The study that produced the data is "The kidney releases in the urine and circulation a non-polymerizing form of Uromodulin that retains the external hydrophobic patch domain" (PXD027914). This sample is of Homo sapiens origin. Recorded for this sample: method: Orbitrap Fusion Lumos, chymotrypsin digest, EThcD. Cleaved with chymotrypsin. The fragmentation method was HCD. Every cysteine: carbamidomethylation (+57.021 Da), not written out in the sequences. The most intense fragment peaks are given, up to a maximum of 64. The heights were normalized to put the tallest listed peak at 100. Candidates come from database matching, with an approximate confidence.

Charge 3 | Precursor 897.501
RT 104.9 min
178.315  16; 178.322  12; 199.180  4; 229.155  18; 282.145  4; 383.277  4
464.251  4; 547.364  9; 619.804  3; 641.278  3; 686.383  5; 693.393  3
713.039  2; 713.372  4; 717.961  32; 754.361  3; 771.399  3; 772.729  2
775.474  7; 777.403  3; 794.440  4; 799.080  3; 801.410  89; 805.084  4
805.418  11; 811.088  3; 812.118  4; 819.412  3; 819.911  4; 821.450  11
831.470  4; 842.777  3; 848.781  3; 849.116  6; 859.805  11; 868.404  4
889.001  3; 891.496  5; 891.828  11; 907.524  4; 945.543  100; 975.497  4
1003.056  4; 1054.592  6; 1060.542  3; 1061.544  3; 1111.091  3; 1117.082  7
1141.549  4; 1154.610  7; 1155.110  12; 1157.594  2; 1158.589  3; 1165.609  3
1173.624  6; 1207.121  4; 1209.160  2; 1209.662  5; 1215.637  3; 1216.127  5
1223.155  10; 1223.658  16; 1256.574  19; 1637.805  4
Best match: IIRSSEDPNEDIVERNIRIIVPL, probability 0.90
Molecular formula: C117H200N34O38
Calculated mass: 2689.4763 Da
Cleavages seen: 9 of 22
Protein match: Immunoglobulin J chain (JCHAIN, P01591)
Location: 44-66
Observed mass: 2689.481 Da
Residues whose order the peaks leave open: I2-R3, S5-E6, P8-E10, I12-E14, R15-V21, P22-L23
Assigned peaks: a_2 = 199.180 | y_2 = 229.155 | b_3 = 383.277 | y_9 2+ = 547.364 | b_6 = 686.383 | y_12 2+ = 717.961 | y_13 2+ = 775.474 | b_7 = 801.410 | y_22 3+ = 859.805 | parent-H2O 3+ = 891.496 | parent-NH3 3+ = 891.828 | y_16 2+ = 945.543 | y_17 2+ = 1003.056 | b_18-NH3 2+ = 1060.542 | y_19 2+ = 1111.091 | b_19-NH3 2+ = 1117.082 | b_10 = 1141.549 | y_20 2+ = 1154.610 | y_20 2+ isotope = 1155.110 | b_20-NH3 2+ = 1173.624 | b_21-NH3 2+ = 1223.155 | y_21-H2O 2+ = 1223.658 | b_11 = 1256.574